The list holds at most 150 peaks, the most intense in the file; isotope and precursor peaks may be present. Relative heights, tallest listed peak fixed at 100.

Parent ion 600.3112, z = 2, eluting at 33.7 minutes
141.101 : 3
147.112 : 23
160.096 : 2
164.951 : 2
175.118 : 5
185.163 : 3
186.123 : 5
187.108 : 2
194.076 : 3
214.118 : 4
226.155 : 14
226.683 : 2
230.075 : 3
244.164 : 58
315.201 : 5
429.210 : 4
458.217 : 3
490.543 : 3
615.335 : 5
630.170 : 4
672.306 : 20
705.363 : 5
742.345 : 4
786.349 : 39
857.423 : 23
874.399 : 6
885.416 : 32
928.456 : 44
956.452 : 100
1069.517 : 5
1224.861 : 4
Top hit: VDRWDNVAPK (almost certain, 99%)
Calculated monoisotopic mass: 1198.6095 Da | Intensity explained: 86% | Bonds covered: 5 of 9 | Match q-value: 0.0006 | Residues whose order the peaks leave open: V1-D5
Annotated peaks: [(147.112, "y1"), (186.123, "internal-NV-CO"), (187.108, "a2"), (214.118, "internal-NV"), (226.155, "y2-H2O"), (230.075, "internal-DN"), (244.164, "y2"), (315.201, "y3"), (672.306, "b5"), (786.349, "b6"), (857.423, "a7"), (885.416, "b7"), (928.456, "a8"), (956.452, "b8")]

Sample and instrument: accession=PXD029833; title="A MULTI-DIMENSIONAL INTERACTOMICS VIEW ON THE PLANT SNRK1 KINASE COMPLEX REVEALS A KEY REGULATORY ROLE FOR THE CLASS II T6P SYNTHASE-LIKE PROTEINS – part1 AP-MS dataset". The sample was taken from Arabidopsis thaliana. Digestion enzyme: trypsin.